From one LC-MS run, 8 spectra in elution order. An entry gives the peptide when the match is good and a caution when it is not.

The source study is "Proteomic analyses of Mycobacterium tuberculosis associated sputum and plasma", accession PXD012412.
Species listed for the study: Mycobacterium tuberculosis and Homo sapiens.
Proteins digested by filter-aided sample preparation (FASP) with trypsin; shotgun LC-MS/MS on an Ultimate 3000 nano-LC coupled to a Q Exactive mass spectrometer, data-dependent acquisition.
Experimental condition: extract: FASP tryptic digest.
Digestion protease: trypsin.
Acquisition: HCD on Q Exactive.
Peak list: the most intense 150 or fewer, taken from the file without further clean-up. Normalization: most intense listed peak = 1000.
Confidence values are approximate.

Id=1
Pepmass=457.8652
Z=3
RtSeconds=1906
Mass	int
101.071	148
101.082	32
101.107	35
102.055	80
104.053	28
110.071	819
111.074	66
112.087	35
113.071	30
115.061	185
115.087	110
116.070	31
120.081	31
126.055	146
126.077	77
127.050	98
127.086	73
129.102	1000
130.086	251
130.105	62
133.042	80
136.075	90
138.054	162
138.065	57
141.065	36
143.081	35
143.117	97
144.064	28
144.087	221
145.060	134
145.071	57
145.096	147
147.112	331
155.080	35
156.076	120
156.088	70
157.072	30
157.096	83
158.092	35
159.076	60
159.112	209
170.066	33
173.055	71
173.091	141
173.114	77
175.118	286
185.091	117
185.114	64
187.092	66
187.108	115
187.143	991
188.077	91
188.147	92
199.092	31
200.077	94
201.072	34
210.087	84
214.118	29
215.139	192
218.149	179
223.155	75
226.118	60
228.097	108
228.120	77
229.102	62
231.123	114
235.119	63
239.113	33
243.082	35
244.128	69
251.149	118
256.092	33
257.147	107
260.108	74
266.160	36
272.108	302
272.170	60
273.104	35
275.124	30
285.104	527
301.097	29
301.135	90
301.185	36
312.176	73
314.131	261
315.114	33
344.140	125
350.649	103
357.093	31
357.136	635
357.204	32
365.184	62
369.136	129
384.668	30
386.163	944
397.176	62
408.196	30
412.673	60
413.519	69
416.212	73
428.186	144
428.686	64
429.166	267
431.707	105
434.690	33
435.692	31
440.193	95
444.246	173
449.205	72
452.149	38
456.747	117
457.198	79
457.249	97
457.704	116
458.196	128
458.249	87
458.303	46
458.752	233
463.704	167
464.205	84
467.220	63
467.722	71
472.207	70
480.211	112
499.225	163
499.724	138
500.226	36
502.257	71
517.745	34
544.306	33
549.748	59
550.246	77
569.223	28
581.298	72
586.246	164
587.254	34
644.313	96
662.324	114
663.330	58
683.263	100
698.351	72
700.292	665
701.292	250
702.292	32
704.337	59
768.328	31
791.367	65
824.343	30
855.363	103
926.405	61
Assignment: DGTTAASC(+57.02)KDM(+15.99)AK
Conf.: 0.99
Close rivals: n/a
Peak assignments: imm. K at 101.107; imm. M at 104.053; y1-18 at 129.102; y1-17 at 130.086; y1-18 M+1 at 130.105; imm. C(cam) at 133.042; a2 at 145.060; y1 at 147.112; b2 at 173.055; y2 at 218.149; b3-18 at 256.092; y3-64 at 301.185; b4-18 at 357.136; y3 at 365.184; y6^2+ at 384.668; y4-64 at 416.212; y7^2+ at 428.186; y7^2+ M+1 at 428.686; y8-64^2+ at 431.707; y8^2+ at 463.704; y8^2+ M+1 at 464.205; y4 at 480.211; y9^2+ at 499.225; y9^2+ M+1 at 499.724; y9^2+ M+2 at 500.226; y10-64^2+ at 517.745; y5-64 at 544.306; y10^2+ at 549.748; y10^2+ M+1 at 550.246; b7-18 at 586.246; b7-18 M+1 at 587.254; y6-64 at 704.337; y6 at 768.328; y7-64 at 791.367; y7 at 855.363; y8 at 926.405

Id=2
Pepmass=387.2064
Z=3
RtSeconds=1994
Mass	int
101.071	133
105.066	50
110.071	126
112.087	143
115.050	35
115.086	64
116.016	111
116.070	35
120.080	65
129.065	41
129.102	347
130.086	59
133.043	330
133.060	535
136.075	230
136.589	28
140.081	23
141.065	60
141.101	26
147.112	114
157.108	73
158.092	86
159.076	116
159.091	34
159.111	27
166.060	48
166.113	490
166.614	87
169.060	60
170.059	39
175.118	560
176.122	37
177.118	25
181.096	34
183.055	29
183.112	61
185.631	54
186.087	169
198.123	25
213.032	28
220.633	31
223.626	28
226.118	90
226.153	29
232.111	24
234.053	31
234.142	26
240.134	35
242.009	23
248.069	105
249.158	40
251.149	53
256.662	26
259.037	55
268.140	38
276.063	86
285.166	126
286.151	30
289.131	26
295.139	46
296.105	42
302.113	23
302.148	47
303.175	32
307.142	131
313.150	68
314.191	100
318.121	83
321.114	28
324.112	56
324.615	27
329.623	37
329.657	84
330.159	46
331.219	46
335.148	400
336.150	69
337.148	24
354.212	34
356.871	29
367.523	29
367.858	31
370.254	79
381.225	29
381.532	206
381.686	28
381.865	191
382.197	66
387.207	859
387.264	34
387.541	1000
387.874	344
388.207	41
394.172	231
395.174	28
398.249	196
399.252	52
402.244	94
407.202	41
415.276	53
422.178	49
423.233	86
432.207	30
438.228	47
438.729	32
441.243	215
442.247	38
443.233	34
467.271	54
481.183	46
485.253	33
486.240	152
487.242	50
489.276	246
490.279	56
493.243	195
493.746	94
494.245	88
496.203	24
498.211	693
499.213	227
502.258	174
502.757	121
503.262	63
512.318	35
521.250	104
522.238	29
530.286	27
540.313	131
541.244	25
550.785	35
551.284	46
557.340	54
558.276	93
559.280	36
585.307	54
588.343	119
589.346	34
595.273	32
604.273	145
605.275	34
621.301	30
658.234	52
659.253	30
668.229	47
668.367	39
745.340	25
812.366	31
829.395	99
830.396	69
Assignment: RQIC(+57.02)VGDRR
Conf.: 0.99
Close rivals: n/a
Peak assignments: imm. Q at 101.071; imm. R-17 at 112.087; imm. C(cam) at 133.043; y1-18 at 157.108; y1-17 at 158.092; y2^2+ at 166.113; y2^2+ M+1 at 166.614; y1 at 175.118; y1 M+1 at 176.122; y3^2+ at 223.626; b2-17 at 268.140; b2 at 285.166; y2-17 at 314.191; y2 at 331.219; a3 at 370.254; b3-17 at 381.225; precursor-17^3+ at 381.532; y6^2+ at 381.686; precursor-17^3+ M+1 at 381.865; precursor-17^3+ M+2 at 382.197; precursor^3+ at 387.207; precursor^3+ M+1 at 387.541; precursor^3+ M+2 at 387.874; precursor^3+ M+3 at 388.207; b3 at 398.249; b3 M+1 at 399.252; y7^2+ at 438.228; y7^2+ M+1 at 438.729; y4-18 at 485.253; y4-17 at 486.240; y4-17 M+1 at 487.242; y8^2+ at 502.258; y8^2+ M+1 at 502.757; y8^2+ M+2 at 503.262; a4 at 530.286; b4 at 558.276; b4 M+1 at 559.280; y5-17 at 585.307; y6-17 at 745.340; b7-17 at 812.366; b7 at 829.395; b7 M+1 at 830.396

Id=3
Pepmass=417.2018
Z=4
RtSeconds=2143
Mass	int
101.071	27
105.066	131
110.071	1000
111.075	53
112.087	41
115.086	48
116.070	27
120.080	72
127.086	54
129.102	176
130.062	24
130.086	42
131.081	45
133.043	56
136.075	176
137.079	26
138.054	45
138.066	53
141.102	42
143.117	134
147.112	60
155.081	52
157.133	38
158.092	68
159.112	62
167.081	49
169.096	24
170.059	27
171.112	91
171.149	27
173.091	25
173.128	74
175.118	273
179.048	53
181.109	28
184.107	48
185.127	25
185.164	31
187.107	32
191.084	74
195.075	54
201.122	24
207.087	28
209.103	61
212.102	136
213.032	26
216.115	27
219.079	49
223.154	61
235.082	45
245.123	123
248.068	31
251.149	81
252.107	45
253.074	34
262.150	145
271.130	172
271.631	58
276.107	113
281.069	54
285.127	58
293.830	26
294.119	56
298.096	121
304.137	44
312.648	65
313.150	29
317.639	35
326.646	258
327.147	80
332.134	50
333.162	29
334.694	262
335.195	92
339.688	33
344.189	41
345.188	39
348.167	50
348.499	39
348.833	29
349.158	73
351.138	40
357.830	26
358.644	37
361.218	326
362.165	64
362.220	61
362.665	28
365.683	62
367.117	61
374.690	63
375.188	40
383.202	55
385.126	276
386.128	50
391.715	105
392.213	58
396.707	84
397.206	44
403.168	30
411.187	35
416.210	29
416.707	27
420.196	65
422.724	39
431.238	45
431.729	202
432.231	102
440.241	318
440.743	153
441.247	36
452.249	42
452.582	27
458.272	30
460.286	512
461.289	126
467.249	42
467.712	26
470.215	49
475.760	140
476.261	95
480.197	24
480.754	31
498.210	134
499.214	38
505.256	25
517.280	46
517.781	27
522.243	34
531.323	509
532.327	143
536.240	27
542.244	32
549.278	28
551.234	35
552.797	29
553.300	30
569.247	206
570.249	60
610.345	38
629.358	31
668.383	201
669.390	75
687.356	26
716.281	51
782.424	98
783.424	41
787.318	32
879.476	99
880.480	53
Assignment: SC(+57.02)HLAM(+15.99)APNHAVVSR
Conf.: 0.99
Close rivals: n/a
Peak assignments: imm. H at 110.071; imm. H M+1 at 111.075; imm. R-17 at 112.087; imm. C(cam) at 133.043; AP-28 internal at 141.102; AV-28 internal at 143.117; LA-28 internal at 157.133; y1-17 at 158.092; VS-28 internal at 159.112; AP internal at 169.096; AV internal at 171.112; y1 at 175.118; HA-28 internal at 181.109; PN-28 internal at 184.107; LA internal at 185.127; VS internal at 187.107; AM(+15.99)-28 internal at 191.084; HA internal at 209.103; PN internal at 212.102; AM(+15.99) internal at 219.079; HL-28 internal at 223.154; y2-17 at 245.123; b2 at 248.068; HL internal at 251.149; NH internal at 252.107; y2 at 262.150; b5^2+ at 285.127; y8^3+ at 293.830; C(+57.02)H internal at 298.096; y6^2+ at 334.694; y6^2+ M+1 at 335.195; y3-17 at 344.189; PNH internal at 349.158; b6^2+ at 358.644; y3 at 361.218; y3 M+1 at 362.220; b3-18 at 367.117; y7-17^2+ at 383.202; b3 at 385.126; b3 M+1 at 386.128; y7^2+ at 391.715; y7^2+ M+1 at 392.213; APNH internal at 420.196; y8-18^2+ at 431.238; y8-17^2+ at 431.729; y8-17^2+ M+1 at 432.231; y8^2+ at 440.241; y8^2+ M+1 at 440.743; y8^2+ M+2 at 441.247; y4 at 460.286; y4 M+1 at 461.289; y9-17^2+ at 467.249; a4 at 470.215; y9^2+ at 475.760; y9^2+ M+1 at 476.261; b4-18 at 480.197; b4 at 498.210; b4 M+1 at 499.214; y10-64^2+ at 517.280; y10-64^2+ M+1 at 517.781; y5 at 531.323; y5 M+1 at 532.327; y10^2+ at 549.278; b5-18 at 551.234; b5 at 569.247; b5 M+1 at 570.249; y6 at 668.383; y6 M+1 at 669.390; b6 at 716.281; y7 at 782.424; y7 M+1 at 783.424; b7 at 787.318; y8 at 879.476; y8 M+1 at 880.480

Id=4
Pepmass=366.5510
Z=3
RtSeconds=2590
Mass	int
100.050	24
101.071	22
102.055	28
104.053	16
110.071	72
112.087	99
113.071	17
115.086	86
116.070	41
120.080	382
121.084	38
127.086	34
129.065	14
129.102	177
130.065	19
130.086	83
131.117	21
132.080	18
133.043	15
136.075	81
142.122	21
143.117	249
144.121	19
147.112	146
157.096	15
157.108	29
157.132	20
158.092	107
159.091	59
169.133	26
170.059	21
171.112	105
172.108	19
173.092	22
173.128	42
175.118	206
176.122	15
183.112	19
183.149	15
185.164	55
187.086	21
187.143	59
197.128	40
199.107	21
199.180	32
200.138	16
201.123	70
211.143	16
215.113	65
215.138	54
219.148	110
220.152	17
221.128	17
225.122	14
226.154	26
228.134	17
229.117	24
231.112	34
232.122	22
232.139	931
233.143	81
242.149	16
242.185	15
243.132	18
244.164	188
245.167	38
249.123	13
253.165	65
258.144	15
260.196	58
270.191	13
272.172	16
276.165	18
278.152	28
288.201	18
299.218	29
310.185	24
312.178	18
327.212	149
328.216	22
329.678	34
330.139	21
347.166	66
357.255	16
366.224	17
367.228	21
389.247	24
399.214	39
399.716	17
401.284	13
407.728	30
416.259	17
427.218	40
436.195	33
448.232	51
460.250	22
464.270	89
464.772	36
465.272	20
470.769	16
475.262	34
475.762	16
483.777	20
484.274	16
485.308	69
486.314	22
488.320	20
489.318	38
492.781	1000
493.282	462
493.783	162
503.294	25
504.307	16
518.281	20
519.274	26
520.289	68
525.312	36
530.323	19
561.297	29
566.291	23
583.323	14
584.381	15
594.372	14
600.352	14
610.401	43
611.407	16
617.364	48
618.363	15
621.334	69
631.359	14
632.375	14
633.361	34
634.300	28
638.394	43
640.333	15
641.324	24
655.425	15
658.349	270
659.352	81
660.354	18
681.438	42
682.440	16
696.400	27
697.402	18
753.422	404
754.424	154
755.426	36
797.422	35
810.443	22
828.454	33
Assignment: no confident match

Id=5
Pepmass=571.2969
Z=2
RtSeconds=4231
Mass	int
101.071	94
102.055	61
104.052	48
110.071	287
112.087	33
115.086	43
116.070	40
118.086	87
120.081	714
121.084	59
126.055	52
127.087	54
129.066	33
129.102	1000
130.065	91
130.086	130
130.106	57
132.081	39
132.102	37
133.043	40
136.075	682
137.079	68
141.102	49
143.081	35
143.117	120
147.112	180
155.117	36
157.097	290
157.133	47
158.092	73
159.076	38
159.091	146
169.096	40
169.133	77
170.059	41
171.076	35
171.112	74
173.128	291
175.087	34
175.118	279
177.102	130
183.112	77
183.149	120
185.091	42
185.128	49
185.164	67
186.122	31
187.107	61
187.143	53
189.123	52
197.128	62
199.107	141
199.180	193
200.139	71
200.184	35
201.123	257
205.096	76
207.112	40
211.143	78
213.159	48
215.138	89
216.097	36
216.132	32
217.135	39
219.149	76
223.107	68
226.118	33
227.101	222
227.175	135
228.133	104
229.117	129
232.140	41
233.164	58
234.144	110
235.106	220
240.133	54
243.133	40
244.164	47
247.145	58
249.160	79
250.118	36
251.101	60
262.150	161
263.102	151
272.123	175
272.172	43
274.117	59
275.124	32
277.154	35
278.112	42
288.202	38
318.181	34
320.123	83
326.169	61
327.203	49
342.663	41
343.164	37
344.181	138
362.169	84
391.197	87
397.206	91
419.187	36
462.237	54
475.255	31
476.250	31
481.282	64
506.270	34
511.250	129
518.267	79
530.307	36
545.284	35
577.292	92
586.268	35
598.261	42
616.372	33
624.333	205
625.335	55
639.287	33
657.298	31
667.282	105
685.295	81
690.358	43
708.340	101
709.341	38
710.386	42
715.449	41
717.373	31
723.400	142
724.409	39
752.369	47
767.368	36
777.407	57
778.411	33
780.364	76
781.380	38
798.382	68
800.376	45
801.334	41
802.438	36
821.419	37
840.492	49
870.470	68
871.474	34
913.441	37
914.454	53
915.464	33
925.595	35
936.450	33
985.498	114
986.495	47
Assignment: GVDFVLNYSK
Conf.: 0.99
Close rivals: n/a
Peak assignments: imm. F at 120.081; imm. F M+1 at 121.084; a2 at 129.102; y1-17 at 130.086; a2 M+1 at 130.106; imm. Y at 136.075; imm. Y M+1 at 137.079; y1 at 147.112; b2 at 157.097; y2-18 at 216.132; y2 at 234.144; b3 at 272.123; VLN internal at 327.203; VDF internal at 362.169; a4 at 391.197; y3 at 397.206; b4 at 419.187; DFVL internal at 475.255; y4 at 511.250; y5 at 624.333; y5 M+1 at 625.335; y6 at 723.400; y6 M+1 at 724.409; y7 at 870.470; y7 M+1 at 871.474; y8 at 985.498; y8 M+1 at 986.495

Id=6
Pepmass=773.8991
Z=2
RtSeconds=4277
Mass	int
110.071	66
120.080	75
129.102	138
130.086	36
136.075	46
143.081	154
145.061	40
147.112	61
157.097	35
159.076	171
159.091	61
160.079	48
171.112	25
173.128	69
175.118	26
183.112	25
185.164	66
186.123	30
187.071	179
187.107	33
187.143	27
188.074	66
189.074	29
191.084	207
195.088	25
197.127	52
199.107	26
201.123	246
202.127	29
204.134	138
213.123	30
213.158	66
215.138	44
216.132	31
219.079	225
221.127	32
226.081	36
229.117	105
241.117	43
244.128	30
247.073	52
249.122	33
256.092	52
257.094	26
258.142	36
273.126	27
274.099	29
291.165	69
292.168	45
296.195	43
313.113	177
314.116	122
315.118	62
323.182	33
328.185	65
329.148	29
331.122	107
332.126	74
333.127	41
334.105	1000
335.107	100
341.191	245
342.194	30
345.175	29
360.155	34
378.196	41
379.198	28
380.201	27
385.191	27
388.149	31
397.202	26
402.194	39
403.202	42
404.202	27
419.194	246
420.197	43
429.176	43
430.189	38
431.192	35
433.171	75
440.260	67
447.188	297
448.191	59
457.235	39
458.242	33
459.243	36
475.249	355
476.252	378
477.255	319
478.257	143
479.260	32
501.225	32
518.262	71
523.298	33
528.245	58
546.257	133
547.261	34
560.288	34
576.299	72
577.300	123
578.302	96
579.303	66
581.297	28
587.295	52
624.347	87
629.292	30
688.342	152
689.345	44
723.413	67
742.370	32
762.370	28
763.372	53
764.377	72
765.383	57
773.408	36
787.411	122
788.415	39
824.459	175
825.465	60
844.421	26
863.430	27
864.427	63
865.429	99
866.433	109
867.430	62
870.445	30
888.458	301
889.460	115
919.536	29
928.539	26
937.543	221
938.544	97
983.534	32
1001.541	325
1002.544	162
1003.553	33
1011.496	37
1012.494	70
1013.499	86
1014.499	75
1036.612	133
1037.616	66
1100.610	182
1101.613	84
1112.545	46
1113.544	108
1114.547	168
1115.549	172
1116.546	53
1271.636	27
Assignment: SMDIVLTVTM(+15.99)VHGK
Conf.: 0.99
Close rivals: n/a
Peak assignments: imm. H at 110.071; y1-18 at 129.102; y1-17 at 130.086; y1 at 147.112; y2-18 at 186.123; y2-17 at 187.107; a2 at 191.084; y2 at 204.134; b2 at 219.079; y3-18 at 323.182; DIV internal at 328.185; b3 at 334.105; b3 M+1 at 335.107; y3 at 341.191; y3 M+1 at 342.194; MDI internal at 360.155; a4 at 419.194; a4 M+1 at 420.197; b4-18 at 429.176; y4 at 440.260; b4 at 447.188; b4 M+1 at 448.191; a5 at 518.262; y5-64 at 523.298; b5-18 at 528.245; b5 at 546.257; b5 M+1 at 547.261; y5 at 587.295; y6-64 at 624.347; y6 at 688.342; y6 M+1 at 689.345; y7-64 at 723.413; y7 at 787.411; y7 M+1 at 788.415; y8-64 at 824.459; y8-64 M+1 at 825.465; y8-18 at 870.445; y8 at 888.458; y8 M+1 at 889.460; y9-64 at 937.543; y9-64 M+1 at 938.544; y9-18 at 983.534; y9 at 1001.541; y9 M+1 at 1002.544; y9 M+2 at 1003.553; y10-64 at 1036.612; y10-64 M+1 at 1037.616; y10 at 1100.610; y10 M+1 at 1101.613

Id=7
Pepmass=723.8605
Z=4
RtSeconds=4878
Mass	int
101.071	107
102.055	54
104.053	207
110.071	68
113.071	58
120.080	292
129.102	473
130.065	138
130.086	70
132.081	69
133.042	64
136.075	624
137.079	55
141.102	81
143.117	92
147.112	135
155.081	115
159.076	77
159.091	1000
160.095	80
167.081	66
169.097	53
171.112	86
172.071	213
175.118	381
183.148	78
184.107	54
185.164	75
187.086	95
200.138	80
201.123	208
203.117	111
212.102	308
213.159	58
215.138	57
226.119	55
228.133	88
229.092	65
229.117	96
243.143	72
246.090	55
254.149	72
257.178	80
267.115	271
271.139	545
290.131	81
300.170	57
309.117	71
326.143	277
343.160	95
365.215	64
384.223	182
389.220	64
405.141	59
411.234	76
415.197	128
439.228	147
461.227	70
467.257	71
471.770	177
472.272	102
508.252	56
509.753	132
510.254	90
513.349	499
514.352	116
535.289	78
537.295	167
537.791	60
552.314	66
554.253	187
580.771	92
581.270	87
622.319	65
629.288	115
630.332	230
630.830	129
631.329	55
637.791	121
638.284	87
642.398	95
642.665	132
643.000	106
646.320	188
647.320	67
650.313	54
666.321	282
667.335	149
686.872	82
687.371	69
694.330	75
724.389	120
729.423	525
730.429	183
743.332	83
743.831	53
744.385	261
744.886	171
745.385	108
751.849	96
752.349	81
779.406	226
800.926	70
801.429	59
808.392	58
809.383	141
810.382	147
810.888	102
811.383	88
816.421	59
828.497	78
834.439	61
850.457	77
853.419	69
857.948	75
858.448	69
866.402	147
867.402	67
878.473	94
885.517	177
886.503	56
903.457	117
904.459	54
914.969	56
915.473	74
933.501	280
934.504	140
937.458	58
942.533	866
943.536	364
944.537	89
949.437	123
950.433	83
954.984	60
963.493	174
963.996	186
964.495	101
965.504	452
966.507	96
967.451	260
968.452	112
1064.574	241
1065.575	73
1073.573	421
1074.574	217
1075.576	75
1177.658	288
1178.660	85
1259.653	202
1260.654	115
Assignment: KLM(+15.99)EQYGTPNNIDIWMGGVSEPLKR
Conf.: 0.99
Close rivals: n/a
Peak assignments: imm. Q at 101.071; imm. E at 102.055; imm. M at 104.053; imm. Y at 136.075; imm. Y M+1 at 137.079; GT internal at 159.076; imm. W at 159.091; imm. W M+1 at 160.095; y1 at 175.118; PN-28 internal at 184.107; y3-17^2+ at 200.138; ID-28 internal at 201.123; PN internal at 212.102; NI internal at 228.133; NN internal at 229.092; ID internal at 229.117; MGG internal at 246.090; y4^2+ at 257.178; IW internal at 300.170; PNN internal at 326.143; NID internal at 343.160; y6^2+ at 365.215; b3 at 389.220; M(+15.99)EQ internal at 405.141; DIW internal at 415.197; PNNI internal at 439.228; y9^2+ at 471.770; y9^2+ M+1 at 472.272; y4 at 513.349; y4 M+1 at 514.352; y10^2+ at 537.295; PNNID internal at 554.253; b10-18^2+ at 580.771; b10-18^2+ M+1 at 581.270; b5-17 at 629.288; y11^2+ at 630.332; y11^2+ M+1 at 630.830; y11^2+ M+2 at 631.329; b11-18^2+ at 637.791; b11-17^2+ at 638.284; y17^3+ at 642.665; y17^3+ M+1 at 643.000; b5 at 646.320; b5 M+1 at 647.320; PNNIDI internal at 667.335; y12^2+ at 686.872; y12^2+ M+1 at 687.371; b12-18^2+ at 694.330; y6 at 729.423; y6 M+1 at 730.429; y13^2+ at 744.385; y13^2+ M+1 at 744.886; b6-64 at 745.385; b13-18^2+ at 751.849; b13-18^2+ M+1 at 752.349; y14^2+ at 800.926; y14^2+ M+1 at 801.429; b14-18^2+ at 808.392; b6 at 809.383; b6 M+1 at 810.382; b6 M+2 at 811.383; y7 at 828.497; y15^2+ at 857.948; y15^2+ M+1 at 858.448; b7 at 866.402; b7 M+1 at 867.402; y8 at 885.517; b8-64 at 903.457; b8-64 M+1 at 904.459; y16^2+ at 914.969; y16^2+ M+1 at 915.473; y9 at 942.533; y9 M+1 at 943.536; y9 M+2 at 944.537; b8-18 at 949.437; b8-18 M+1 at 950.433; y17-17^2+ at 954.984; y17^2+ at 963.493; y17^2+ M+1 at 963.996; y17^2+ M+2 at 964.495; b8 at 967.451; b8 M+1 at 968.452; y10 at 1073.573; y10 M+1 at 1074.574; y10 M+2 at 1075.576; y11 at 1259.653; y11 M+1 at 1260.654

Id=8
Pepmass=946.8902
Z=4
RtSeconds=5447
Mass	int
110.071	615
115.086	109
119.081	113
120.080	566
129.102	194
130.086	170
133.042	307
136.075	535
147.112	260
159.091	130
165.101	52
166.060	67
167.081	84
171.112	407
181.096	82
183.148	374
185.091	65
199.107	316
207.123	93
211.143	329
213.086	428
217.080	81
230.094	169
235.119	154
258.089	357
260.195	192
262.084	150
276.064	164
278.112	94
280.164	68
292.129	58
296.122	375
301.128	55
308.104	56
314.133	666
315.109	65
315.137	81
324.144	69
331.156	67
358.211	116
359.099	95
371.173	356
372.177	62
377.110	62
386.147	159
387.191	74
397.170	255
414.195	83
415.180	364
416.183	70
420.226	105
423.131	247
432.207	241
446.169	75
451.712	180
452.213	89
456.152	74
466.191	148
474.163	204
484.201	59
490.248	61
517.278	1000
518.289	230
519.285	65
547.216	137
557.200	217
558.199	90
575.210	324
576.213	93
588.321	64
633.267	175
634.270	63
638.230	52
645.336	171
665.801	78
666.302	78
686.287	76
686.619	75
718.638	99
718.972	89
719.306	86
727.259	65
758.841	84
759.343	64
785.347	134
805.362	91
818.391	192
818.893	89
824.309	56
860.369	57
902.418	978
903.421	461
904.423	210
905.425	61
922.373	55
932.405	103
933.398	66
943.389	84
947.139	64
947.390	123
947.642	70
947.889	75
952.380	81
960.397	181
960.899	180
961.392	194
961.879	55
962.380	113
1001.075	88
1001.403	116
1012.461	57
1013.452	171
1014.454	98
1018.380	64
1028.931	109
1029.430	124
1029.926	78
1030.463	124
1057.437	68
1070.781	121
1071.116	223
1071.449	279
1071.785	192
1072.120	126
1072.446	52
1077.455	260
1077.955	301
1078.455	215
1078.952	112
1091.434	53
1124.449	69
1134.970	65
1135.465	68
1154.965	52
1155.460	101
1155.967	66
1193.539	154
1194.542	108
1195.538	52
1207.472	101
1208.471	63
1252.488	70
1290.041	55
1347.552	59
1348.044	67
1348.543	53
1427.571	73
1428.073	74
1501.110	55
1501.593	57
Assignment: TPDTC(+57.02)PLFC(+57.02)DFYNPHGGC(+57.02)EWHYQPC(+57.02)GAPC(+57.02)LK
Conf.: 0.99
Close rivals: n/a
Peak assignments: imm. H at 110.071; imm. F at 120.080; y1-18 at 129.102; y1-17 at 130.086; imm. C(cam) at 133.042; imm. Y at 136.075; y1 at 147.112; imm. W at 159.091; a2 at 171.112; b2-18 at 181.096; PL-28 internal at 183.148; PD-28 internal at 185.091; b2 at 199.107; PH-28 internal at 207.123; PL internal at 211.143; PD internal at 213.086; DT internal at 217.080; C(+57.02)P-28 internal at 230.094; PH internal at 235.119; C(+57.02)P internal at 258.089; y2 at 260.195; TC(+57.02) internal at 262.084; C(+57.02)D internal at 276.064; YN internal at 278.112; YQ internal at 292.129; b3-18 at 296.122; HY internal at 301.128; FC(+57.02) internal at 308.104; b3 at 314.133; PC(+57.02)G internal at 315.109; b3 M+1 at 315.137; WH internal at 324.144; PLF internal at 358.211; DTC(+57.02)-18 internal at 359.099; C(+57.02)PL internal at 371.173; C(+57.02)PL internal M+1 at 372.177; DTC(+57.02) internal at 377.110; QPC(+57.02) internal at 386.147; b4-18 at 397.170; b4 at 415.180; b4 M+1 at 416.183; y3 at 420.226; FC(+57.02)D internal at 423.131; y8^2+ at 451.712; y8^2+ M+1 at 452.213; PDTC(+57.02) internal at 474.163; y4 at 517.278; a5 at 547.216; b5-18 at 557.200; b5-18 M+1 at 558.199; b5 at 575.210; b5 M+1 at 576.213; PLFC(+57.02)D internal at 633.267; PLFC(+57.02)D internal M+1 at 634.270; PHGGC(+57.02)E internal at 638.230; y6 at 645.336; y11^2+ at 665.801; y11^2+ M+1 at 666.302; y17^3+ at 686.287; y17^3+ M+1 at 686.619; y18^3+ at 718.638; y18^3+ M+1 at 718.972; y18^3+ M+2 at 719.306; y12^2+ at 758.841; y12^2+ M+1 at 759.343; b7 at 785.347; y7 at 805.362; y8 at 902.418; y8 M+1 at 903.421; a8 at 904.423; a8 M+1 at 905.425; b8 at 932.405; y16^2+ at 960.397; y16^2+ M+1 at 960.899; y9-17 at 1013.452; y9-17 M+1 at 1014.454; y17^2+ at 1028.931; y17^2+ M+1 at 1029.430; y17^2+ M+2 at 1029.926; y26^3+ at 1070.781; y26^3+ M+1 at 1071.116; y26^3+ M+2 at 1071.449; y26^3+ M+3 at 1071.785; y18^2+ at 1077.455; y18^2+ M+1 at 1077.955; y18^2+ M+2 at 1078.455; y18^2+ M+3 at 1078.952; y10 at 1193.539; y10 M+1 at 1194.542; y10 M+2 at 1195.538; b10 at 1207.472; b10 M+1 at 1208.471